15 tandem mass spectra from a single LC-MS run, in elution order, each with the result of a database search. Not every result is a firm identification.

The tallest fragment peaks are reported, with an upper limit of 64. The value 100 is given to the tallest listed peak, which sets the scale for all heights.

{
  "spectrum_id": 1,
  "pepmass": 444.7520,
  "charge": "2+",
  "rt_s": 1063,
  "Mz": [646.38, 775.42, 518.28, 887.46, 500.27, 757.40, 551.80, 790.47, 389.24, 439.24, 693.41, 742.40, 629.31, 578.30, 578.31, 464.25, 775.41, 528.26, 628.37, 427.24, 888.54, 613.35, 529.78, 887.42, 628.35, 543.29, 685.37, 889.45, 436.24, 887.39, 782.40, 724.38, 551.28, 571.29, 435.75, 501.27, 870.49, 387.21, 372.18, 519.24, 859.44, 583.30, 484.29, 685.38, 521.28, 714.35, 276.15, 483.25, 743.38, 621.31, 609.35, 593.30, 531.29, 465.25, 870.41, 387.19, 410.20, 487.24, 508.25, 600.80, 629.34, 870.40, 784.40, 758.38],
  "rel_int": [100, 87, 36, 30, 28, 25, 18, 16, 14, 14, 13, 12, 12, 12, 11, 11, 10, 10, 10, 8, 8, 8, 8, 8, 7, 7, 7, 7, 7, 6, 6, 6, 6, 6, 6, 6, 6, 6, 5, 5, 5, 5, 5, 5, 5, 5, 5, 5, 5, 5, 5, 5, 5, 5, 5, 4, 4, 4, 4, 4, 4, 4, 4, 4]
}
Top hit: LEKELEK (good, 90%)
Formula: C39H69N9O14
Cleavages seen: 6 of 6
Precursor neutral mass: 887.489 Da
Order not fixed by the main ion series: none
Annotation:
- 276.15: y2
- 389.24: y3
- 518.28: y4
- 646.38: y5
- 775.42: y6
- 500.27: b4
- 613.35: b5
- 742.40: b6
- 501.27: y4-NH3
- 628.37: y5-H2O
- 629.34: y5-NH3
- 757.40: y6-H2O
- 758.38: y6-NH3
- 483.25: b4-NH3
- 724.38: b6-H2O
- 435.75: p-H2O 2+
- 436.24: p-NH3 2+
- 372.18: internal ELE
- 387.19: internal EKE

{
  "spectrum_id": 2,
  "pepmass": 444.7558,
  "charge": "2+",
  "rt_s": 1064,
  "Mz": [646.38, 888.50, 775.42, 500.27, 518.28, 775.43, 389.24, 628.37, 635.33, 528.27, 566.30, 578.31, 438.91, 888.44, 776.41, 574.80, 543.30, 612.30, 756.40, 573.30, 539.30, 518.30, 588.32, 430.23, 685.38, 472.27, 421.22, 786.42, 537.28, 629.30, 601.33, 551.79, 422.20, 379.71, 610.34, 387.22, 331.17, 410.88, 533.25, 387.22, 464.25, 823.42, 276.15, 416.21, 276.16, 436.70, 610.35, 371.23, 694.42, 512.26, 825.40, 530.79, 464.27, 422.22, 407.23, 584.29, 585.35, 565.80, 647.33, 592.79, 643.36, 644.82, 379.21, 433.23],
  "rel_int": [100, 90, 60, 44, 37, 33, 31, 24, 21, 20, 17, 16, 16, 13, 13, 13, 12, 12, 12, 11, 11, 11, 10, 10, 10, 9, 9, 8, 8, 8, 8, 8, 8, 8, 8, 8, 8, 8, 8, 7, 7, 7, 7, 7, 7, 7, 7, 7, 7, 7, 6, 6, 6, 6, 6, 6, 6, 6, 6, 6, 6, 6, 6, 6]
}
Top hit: LEKELEK (fair, 75%)
Precursor neutral mass: 887.497 Da
Annotation:
- 276.16: y2
- 389.24: y3
- 518.28: y4
- 646.38: y5
- 775.42: y6
- 371.23: b3
- 500.27: b4
- 628.37: y5-H2O
- 379.21: y6-H2O 2+
- 379.71: y6-NH3 2+
- 472.27: a4
- 888.50: p

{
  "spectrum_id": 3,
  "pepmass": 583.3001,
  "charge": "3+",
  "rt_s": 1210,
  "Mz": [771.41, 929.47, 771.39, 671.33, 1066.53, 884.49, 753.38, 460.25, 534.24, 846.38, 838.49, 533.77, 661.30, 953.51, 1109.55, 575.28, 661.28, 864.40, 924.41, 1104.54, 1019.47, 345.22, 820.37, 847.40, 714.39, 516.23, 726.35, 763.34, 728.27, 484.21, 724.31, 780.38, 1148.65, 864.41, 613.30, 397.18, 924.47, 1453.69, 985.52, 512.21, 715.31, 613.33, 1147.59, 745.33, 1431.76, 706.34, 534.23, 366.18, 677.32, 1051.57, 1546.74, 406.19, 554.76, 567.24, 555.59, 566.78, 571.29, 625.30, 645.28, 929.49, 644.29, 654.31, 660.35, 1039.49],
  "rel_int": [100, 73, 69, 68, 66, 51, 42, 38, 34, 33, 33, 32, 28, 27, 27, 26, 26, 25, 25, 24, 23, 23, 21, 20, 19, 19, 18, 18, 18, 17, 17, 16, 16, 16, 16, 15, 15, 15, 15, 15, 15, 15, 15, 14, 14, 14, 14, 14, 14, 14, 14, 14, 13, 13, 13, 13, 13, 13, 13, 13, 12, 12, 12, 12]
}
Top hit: HPNGQQTTIGTSEHLK (good, 90%)
Formula: C73H118N24O26
Cleavages seen: 7 of 15
Precursor neutral mass: 1746.878 Da
Order not fixed by the main ion series: H1-G4, Q6-T7, S12-K16
Annotation:
- 613.33: y5
- 714.39: y6
- 771.41: y7
- 884.49: y8
- 985.52: y9
- 406.19: b4
- 534.24: b5
- 763.34: b7
- 864.40: b8
- 753.38: y7-H2O
- 516.23: b5-H2O
- 644.29: b6-H2O
- 645.28: b6-NH3
- 745.33: b7-H2O
- 846.38: b8-H2O
- 397.18: internal PNGQ

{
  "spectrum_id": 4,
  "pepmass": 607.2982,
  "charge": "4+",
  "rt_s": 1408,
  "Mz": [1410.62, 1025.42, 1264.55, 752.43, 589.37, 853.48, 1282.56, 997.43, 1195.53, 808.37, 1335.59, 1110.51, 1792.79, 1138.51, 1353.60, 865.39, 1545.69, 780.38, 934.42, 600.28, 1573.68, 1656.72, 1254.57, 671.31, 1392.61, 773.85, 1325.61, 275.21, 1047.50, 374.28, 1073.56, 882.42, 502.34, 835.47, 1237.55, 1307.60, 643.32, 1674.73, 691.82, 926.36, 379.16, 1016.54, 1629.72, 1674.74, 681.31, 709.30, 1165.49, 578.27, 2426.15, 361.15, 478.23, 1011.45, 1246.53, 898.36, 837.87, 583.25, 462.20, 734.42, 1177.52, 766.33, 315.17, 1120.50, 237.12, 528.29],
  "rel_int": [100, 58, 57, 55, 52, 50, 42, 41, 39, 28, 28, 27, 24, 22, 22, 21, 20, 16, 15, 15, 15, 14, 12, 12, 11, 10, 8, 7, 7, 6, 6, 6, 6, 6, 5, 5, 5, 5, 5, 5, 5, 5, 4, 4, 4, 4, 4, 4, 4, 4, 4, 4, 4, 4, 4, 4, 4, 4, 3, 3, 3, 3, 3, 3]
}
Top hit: VGGDRDAHGC(cam)IGSAGYTYSQVKK (firm, 99%)
Formula: C102H160N32O35S
Cleavages seen: 16 of 22
Precursor neutral mass: 2425.164 Da
Order not fixed by the main ion series: V1-D6
Annotation:
- 275.21: y2
- 374.28: y3
- 502.34: y4
- 589.37: y5
- 752.43: y6
- 853.48: y7
- 1016.54: y8
- 1073.56: y9
- 600.28: b6
- 671.31: b7
- 808.37: b8
- 865.39: b9
- 1025.42: b10
- 1138.51: b11
- 1195.53: b12
- 1282.56: b13
- 1353.60: b14
- 1410.62: b15
- 1573.68: b16
- 1674.73: b17
- 837.87: b17 2+
- 734.42: y6-H2O
- 835.47: y7-H2O
- 583.25: b6-NH3
- 1120.50: b11-H2O
- 1177.52: b12-H2O
- 1264.55: b13-H2O
- 1335.59: b14-H2O
- 1392.61: b15-H2O
- 1656.72: b17-H2O
- 643.32: a7
- 780.38: a8
- 997.43: a10
- 1110.51: a11
- 1254.57: a13
- 1325.61: a14
- 1545.69: a16
- 2426.15: p
- 315.17: internal SQV
- 361.15: internal YSQ-H2O
- 379.16: internal YSQ
- 478.23: internal YSQV

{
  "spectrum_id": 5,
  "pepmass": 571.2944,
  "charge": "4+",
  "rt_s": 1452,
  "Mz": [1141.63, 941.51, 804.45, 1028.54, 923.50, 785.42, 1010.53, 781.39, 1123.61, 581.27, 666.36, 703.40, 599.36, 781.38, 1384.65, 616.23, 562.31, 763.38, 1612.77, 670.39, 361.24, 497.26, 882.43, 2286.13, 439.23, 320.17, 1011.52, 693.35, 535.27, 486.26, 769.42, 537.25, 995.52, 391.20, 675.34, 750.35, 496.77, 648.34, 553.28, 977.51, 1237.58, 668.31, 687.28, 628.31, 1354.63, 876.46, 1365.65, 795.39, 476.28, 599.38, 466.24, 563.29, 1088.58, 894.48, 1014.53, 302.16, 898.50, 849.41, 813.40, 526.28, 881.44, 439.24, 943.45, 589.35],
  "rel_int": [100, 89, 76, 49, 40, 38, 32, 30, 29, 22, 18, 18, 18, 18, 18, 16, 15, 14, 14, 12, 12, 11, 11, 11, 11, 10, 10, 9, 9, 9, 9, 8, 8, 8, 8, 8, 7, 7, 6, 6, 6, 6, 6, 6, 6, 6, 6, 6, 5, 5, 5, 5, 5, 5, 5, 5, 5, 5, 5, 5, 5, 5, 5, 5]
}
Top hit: HYAEDAKKPQSEIDAINQPK (good, 90%)
Formula: C99H156N28O34
Cleavages seen: 9 of 19
Precursor neutral mass: 2281.148 Da
Order not fixed by the main ion series: H1-D5, P9-S11, N17-K20
Annotation:
- 486.26: y4
- 599.36: y5
- 670.39: y6
- 785.42: y7
- 898.50: y8
- 616.23: b5
- 687.28: b6
- 943.45: b8
- 628.31: b11 2+
- 1384.65: b12
- 1612.77: b14
- 1010.53: y9-NH3
- 1237.58: b11-H2O
Likely also present: ISHTNIDLTK/2 at m/z 571.32, with y3 361.24, b4 439.23, b5 553.28, b6 666.36, y6 703.40, b7 781.39, y7 804.45, b8 894.48, y8 941.51, b9 995.52, y9 1028.54

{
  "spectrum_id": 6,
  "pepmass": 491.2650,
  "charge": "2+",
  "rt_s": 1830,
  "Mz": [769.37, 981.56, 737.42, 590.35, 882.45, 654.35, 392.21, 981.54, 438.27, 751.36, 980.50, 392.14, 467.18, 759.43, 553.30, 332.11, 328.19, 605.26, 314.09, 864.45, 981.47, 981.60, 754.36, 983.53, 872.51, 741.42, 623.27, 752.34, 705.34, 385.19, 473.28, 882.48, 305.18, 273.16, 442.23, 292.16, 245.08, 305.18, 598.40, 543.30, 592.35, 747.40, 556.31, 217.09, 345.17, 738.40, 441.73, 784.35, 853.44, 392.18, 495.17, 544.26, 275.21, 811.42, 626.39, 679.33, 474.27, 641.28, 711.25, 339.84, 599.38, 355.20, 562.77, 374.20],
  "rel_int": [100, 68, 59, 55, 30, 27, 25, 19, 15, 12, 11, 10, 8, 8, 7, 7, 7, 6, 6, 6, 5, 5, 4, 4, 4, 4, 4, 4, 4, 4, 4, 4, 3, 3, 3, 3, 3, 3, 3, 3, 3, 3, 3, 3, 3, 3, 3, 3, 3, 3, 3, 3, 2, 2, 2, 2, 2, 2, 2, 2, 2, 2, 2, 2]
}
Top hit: unassigned
Precursor neutral mass: 980.515 Da

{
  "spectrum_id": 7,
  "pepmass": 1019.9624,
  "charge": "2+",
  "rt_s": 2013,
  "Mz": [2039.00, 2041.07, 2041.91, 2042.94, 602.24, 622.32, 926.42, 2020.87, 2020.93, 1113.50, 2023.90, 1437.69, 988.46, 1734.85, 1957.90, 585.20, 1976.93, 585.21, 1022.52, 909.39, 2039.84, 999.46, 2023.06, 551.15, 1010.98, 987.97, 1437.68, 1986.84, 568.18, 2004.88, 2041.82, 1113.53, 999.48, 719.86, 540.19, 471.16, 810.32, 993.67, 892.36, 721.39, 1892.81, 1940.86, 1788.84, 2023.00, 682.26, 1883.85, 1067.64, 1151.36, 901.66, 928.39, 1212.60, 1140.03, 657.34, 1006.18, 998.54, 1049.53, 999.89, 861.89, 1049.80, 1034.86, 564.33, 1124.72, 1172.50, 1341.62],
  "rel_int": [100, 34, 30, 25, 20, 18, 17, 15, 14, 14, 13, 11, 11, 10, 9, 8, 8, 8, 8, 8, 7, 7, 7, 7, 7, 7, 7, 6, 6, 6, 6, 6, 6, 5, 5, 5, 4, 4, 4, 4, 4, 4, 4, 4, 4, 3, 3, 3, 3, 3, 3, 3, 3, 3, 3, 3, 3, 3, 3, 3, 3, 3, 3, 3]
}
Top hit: GQMGNNPQVNM(ox)MVSQM(ox)LK (tentative, 45%); alternatively GQMGNNPQVNMM(ox)VSQM(ox)LK (tentative, 40%)
These differ only in where the modification sits.
Precursor neutral mass: 2037.910 Da
Annotation for the leading candidate:
- 622.32: y5
- 721.39: y6
- 999.46: y8
- 1113.50: y9
- 1212.60: y10
- 1437.69: y12
- 861.89: y15 2+
- 602.24: b6
- 926.42: b9
- 1892.81: b17
- 471.16: b5-NH3
- 585.21: b6-NH3
- 682.26: b7-NH3
- 810.32: b8-NH3
- 909.39: b9-NH3
- 987.97: p-CH4SO 2+

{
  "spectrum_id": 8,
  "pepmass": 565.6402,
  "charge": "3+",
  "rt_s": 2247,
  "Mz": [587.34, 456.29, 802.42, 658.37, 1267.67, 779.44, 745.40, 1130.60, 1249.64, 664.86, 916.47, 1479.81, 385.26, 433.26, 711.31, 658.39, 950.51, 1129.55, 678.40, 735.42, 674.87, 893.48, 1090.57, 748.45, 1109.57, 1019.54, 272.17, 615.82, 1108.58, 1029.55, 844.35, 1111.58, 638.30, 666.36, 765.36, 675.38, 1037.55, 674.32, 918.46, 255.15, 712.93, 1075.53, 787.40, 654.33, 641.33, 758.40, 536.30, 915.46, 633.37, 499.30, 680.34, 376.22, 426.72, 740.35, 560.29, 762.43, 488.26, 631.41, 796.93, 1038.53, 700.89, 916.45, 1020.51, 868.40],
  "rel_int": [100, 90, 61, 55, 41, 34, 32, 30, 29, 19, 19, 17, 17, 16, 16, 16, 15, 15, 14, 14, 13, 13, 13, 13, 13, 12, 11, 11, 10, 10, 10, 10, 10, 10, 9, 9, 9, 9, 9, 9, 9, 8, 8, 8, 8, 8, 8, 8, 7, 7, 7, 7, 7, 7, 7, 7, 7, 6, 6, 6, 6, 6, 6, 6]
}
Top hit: SQLVHTLNGSAMALPR (firm, 99%)
Formula: C72H123N23O22S
Cleavages seen: 12 of 15
Precursor neutral mass: 1693.899 Da
Order not fixed by the main ion series: S1-Q2, L3-V4, P15-R16
Annotation:
- 272.17: y2
- 385.26: y3
- 456.29: y4
- 587.34: y5
- 658.37: y6
- 745.40: y7
- 802.42: y8
- 916.47: y9
- 1029.55: y10
- 1130.60: y11
- 1267.67: y12
- 1479.81: y14
- 666.36: b6
- 779.44: b7
- 893.48: b8
- 950.51: b9
- 1037.55: b10
- 1108.58: b11
- 255.15: y2-NH3
- 1249.64: y12-H2O
- 674.87: y13-H2O 2+
- 1019.54: b10-H2O
- 1020.51: b10-NH3
- 1090.57: b11-H2O
- 1109.57: b11 M+1

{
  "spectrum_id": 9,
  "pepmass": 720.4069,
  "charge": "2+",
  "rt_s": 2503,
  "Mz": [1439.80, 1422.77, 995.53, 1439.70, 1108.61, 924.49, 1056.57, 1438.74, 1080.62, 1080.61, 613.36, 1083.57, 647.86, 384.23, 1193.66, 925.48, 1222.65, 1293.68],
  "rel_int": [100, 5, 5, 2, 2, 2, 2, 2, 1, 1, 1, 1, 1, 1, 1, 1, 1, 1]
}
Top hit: DVLLEERDLPIK (fair, 70%)
Precursor neutral mass: 1438.799 Da
Annotation:
- 613.36: y10 2+
- 1083.57: b9
- 1293.68: b11
- 1439.80: p

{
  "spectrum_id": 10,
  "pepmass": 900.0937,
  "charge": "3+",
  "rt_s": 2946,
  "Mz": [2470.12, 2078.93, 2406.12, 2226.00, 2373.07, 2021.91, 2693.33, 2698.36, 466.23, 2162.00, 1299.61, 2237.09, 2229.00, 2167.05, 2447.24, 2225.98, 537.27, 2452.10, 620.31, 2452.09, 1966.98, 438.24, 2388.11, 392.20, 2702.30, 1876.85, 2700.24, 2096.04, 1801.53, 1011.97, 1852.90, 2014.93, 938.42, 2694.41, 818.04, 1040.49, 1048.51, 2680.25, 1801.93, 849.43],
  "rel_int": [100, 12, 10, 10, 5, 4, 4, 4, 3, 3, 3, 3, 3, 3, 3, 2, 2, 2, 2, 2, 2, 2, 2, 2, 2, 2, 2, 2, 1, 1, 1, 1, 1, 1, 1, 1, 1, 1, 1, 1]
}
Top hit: DIPFFGFTDEQM(ox)EEYM(ox)KLNRR (good, 90%)
Formula: C119H176N30O38S2
Cleavages seen: 5 of 20
Protein match: Uncharacterized protein (D1632_08645, A0A3M7LDV1)
Residues: 49-69
Species: Chryseobacterium nematophagum
Precursor neutral mass: 2697.259 Da
Order not fixed by the main ion series: D1-I2, F7-R21
Annotation:
- 2021.91: y15
- 2078.93: y16
- 2226.00: y17
- 2373.07: y18
- 2470.12: y19
- 620.31: b5
- 2014.93: y16-CH4SO
- 2162.00: y17-CH4SO
- 2406.12: y19-CH4SO
- 2452.10: y19-H2O
- 392.20: internal PFF

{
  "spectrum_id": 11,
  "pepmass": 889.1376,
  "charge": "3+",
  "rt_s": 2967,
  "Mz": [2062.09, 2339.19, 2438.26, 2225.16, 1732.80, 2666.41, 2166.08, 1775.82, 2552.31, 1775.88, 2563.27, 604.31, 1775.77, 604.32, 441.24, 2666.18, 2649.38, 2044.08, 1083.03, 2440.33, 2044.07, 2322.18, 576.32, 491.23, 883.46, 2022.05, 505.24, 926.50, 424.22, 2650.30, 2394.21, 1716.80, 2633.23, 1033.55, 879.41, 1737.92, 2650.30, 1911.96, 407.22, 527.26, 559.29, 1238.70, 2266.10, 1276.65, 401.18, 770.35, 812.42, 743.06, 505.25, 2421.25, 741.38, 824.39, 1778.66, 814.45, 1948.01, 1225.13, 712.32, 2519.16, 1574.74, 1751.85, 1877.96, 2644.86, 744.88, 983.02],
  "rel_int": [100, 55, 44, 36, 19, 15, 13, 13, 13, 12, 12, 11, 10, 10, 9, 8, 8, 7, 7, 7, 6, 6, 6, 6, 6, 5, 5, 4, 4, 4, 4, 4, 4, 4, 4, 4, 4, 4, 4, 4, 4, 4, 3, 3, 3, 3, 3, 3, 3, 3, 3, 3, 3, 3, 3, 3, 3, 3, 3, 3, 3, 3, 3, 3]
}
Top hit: INVNYPNLEEEILIIKNEHENK (good, 90%)
Formula: C118H189N31O39
Cleavages seen: 9 of 21
Protein match: MoxR family ATPase (D1632_04220, A0A3M7LET3)
Residues: 196-217
Species: Chryseobacterium nematophagum
Precursor neutral mass: 2664.391 Da
Order not fixed by the main ion series: N7-L8, E9-K16, N17-E18, H19-K22
Annotation:
- 527.26: y4
- 770.35: y6
- 1737.92: y14
- 983.02: y16 2+
- 2062.09: y17
- 2225.16: y18
- 2339.19: y19
- 2438.26: y20
- 2552.31: y21
- 1276.65: y21 2+
- 441.24: b4
- 604.31: b5
- 1948.01: y16-NH3
- 2044.07: y17-H2O
- 2322.18: y19-NH3
- 2421.25: y20-NH3
- 424.22: b4-NH3
- 576.32: a5
- 883.46: p-NH3 3+
- 491.23: internal NVNY
- 712.32: internal PNLEEE

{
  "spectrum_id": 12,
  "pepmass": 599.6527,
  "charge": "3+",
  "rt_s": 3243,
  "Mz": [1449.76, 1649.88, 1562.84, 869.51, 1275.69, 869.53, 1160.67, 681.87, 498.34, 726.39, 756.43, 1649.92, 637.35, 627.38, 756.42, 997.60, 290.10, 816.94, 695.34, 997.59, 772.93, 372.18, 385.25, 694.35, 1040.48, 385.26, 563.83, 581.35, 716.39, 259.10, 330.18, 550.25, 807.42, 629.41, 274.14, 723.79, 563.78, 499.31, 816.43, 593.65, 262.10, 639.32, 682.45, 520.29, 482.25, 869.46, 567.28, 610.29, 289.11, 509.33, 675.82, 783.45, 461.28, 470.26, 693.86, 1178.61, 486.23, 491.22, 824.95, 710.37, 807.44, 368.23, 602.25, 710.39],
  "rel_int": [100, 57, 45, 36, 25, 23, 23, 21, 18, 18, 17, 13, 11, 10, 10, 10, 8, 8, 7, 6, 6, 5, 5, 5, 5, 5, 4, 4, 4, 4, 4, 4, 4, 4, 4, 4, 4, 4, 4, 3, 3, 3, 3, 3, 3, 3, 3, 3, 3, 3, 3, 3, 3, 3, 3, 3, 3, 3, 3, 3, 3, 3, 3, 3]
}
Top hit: no peptide assigned
Precursor neutral mass: 1795.936 Da

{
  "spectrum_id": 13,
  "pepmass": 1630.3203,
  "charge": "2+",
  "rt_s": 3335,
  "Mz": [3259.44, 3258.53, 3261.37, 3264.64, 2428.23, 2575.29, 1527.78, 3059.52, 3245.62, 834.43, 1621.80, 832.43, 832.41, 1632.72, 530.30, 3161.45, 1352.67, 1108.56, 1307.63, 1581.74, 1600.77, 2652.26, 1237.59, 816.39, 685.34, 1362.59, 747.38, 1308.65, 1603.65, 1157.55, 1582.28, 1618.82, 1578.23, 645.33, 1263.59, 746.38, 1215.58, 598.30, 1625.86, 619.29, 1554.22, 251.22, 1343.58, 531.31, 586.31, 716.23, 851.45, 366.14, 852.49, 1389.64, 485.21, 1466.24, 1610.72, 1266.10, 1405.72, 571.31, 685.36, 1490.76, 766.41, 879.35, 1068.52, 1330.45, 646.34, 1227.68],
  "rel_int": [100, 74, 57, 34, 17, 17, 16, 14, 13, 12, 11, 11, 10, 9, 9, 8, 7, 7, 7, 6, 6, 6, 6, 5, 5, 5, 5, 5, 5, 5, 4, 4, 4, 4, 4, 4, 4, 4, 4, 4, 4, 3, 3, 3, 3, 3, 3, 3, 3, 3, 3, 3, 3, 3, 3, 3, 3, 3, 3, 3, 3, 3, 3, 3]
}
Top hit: TVQINEFPNNSALVNPTLAQQFSTDIQNR (good, 90%)
Formula: C141H223N41O48
Cleavages seen: 13 of 28
Precursor neutral mass: 3258.626 Da
Order not fixed by the main ion series: T1-V2, I4-N5, P8-N10, S11-V14, P16-L18, A19-Q20, Q21-S23, I26-R29
Annotation:
- 530.30: y4
- 645.33: y5
- 746.38: y6
- 1108.56: y9
- 1307.63: y11
- 1618.82: y14
- 2428.23: y22
- 2575.29: y23
- 1352.67: y24 2+
- 1466.24: y26 2+
- 3059.52: y27
- 685.36: b6
- 832.43: b7
- 1157.55: b10
- 1527.78: b14
- 816.39: y7-NH3
- 1621.80: p-NH3 2+

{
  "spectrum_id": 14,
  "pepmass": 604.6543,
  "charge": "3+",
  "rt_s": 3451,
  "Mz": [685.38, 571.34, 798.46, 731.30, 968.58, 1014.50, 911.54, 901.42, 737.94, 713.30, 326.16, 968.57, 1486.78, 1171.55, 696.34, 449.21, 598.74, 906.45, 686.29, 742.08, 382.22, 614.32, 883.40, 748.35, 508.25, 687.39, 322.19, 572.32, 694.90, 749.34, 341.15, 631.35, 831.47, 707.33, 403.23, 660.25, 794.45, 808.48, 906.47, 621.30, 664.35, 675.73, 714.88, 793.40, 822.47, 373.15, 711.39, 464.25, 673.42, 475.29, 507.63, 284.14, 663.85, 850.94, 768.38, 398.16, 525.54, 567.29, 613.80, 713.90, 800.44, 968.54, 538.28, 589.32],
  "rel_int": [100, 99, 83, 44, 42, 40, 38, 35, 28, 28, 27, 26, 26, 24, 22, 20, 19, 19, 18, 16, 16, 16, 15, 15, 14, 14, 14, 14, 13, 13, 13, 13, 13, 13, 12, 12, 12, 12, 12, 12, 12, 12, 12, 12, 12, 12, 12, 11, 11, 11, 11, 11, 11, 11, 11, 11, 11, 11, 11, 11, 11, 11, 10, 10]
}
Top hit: AAM(ox)TPQDLGLLNPWLR (good, 90%)
Formula: C81H130N22O23S
Cleavages seen: 7 of 15
Protein match: Carbonic anhydrase (D1631_01990, A0A3M7LFR2)
Residues: 107-122
Species: Chryseobacterium nematophagum
Precursor neutral mass: 1810.941 Da
Order not fixed by the main ion series: A1-T4, P5-D7, P13-R16
Annotation:
- 571.34: y4
- 685.38: y5
- 798.46: y6
- 911.54: y7
- 968.57: y8
- 711.39: y12 2+
- 731.30: b7
- 901.42: b9
- 1014.50: b10
- 713.30: b7-H2O
- 883.40: b9-H2O
- 284.14: internal PW
- 341.15: internal PQD

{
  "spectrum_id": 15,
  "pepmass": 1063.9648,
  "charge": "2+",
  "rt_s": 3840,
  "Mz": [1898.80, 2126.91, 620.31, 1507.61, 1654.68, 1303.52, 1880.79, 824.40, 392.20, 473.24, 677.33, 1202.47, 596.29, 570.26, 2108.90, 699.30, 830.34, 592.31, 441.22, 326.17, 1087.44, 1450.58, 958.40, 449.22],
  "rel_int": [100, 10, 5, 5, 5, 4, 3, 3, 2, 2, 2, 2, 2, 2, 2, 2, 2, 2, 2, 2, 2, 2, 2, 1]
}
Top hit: DIPFFGFTDEQMEEYMK (firm, 99%)
Formula: C97H135N19O31S2
Cleavages seen: 13 of 16
Protein match: Uncharacterized protein (D1632_08645, A0A3M7LDV1)
Residues: 49-65
Species: Chryseobacterium nematophagum
Precursor neutral mass: 2125.915 Da
Order not fixed by the main ion series: D1-I2, Y15-K17
Annotation:
- 441.22: y3
- 570.26: y4
- 699.30: y5
- 830.34: y6
- 958.40: y7
- 1087.44: y8
- 1202.47: y9
- 1303.52: y10
- 1450.58: y11
- 1507.61: y12
- 1654.68: y13
- 1898.80: y15
- 326.17: b3
- 473.24: b4
- 620.31: b5
- 677.33: b6
- 824.40: b7
- 1880.79: y15-H2O
- 592.31: a5
- 2126.91: p
- 392.20: internal PFF
- 449.22: internal PFFG
- 596.29: internal PFFGF

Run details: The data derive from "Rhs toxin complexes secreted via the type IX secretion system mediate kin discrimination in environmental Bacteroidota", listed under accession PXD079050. Sample from Chryseobacterium nematophagum. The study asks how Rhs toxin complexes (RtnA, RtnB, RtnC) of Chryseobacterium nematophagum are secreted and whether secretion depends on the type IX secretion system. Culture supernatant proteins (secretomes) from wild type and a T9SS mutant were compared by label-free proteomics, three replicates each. Conditions of this sample: material: culture supernatant (secreted proteins); time: overnight culture; extract: TCA precipitation. Protease: trypsin. MS instrument: timsTOF HT.